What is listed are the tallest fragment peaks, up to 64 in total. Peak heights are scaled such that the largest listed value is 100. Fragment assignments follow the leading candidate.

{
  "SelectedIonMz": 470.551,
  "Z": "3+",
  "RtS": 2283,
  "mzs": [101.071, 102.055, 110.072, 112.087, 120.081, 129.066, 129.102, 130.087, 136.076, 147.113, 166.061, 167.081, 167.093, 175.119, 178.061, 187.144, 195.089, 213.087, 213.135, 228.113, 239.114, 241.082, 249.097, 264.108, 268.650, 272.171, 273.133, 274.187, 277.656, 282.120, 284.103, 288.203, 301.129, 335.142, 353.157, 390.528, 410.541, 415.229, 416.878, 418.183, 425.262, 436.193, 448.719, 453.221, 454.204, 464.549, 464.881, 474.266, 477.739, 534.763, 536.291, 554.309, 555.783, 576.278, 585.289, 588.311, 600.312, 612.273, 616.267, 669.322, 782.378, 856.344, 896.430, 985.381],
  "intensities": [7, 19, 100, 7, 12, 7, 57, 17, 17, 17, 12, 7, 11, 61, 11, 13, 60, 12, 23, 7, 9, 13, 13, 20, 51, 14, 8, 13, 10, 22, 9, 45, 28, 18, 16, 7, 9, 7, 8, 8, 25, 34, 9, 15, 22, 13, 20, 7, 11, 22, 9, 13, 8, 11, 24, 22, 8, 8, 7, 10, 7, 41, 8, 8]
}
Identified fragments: 175.12 is y1, 288.20 is y2, 425.26 is y3, 213.14 is y3++, 554.31 is y4, 277.66 is y4++, 477.74 is y7++, 534.76 is y8++, 585.29 is y9++, 390.53 is y9+++, 241.08 is b2, 612.27 is b5, 856.34 is b7, 985.38 is b8, 536.29 is y4-H2O, 268.65 is y4-H2O++, 576.28 is y9-H2O++, 213.09 is a2, 464.55 is precursor-H2O+++, 464.88 is precursor-NH3+++, 101.07 is Q immonium, 102.06 is E immonium, 110.07 is H immonium, 112.09 is R-NH3 immonium
Likeliest peptide: (-17.03)-QETNREDEHLR
Probability correct: 99%
PTMs: cyclisation to pyroglutamate on the N-terminus
Bond coverage: 8 of 10
Protein match: Ataxin-3-like protein (ATXN3L, Q9H3M9)
Residues: 238-248
Measured neutral mass: 1408.631 Da
Order not fixed by the main ion series: Q1-E2, E6-D7

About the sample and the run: Organism(s): Homo sapiens. Experimental condition: material: ejaculated spermatozoa. Protease for the digest: trypsin. Dissociation method: HCD.